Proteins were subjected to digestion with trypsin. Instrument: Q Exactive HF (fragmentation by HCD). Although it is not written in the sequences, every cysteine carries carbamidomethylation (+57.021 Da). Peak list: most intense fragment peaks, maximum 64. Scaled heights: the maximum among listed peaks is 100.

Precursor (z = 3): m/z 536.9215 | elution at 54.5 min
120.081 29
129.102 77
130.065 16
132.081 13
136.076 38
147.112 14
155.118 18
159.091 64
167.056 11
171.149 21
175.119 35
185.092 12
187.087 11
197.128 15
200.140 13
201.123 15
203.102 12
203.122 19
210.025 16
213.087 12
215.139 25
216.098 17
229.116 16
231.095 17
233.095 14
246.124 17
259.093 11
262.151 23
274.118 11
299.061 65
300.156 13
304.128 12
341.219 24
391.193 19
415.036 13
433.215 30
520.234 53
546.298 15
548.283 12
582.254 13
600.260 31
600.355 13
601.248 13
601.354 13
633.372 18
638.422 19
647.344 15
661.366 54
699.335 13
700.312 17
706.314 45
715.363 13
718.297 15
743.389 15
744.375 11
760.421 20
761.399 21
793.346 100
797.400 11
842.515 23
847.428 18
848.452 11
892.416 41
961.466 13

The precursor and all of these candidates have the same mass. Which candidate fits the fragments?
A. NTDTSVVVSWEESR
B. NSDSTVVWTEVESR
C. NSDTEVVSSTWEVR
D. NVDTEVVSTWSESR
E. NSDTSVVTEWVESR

Answer: A
Counting the matched b and y ions gives 8 for A, 3 for B, 1 for C, 3 for D and 3 for E.

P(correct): 99%
Ions assigned: 793.346 y6 | 159.091 Imm-W | 520.234 y4 | 706.314 y5 | 892.416 y7 | 175.119 y1 | 600.260 b6-H2O | 262.151 y2 | 391.193 y3 | 700.312 b7-NH3 | 216.098 b2 | 699.335 b7-H2O | 601.248 b6-NH3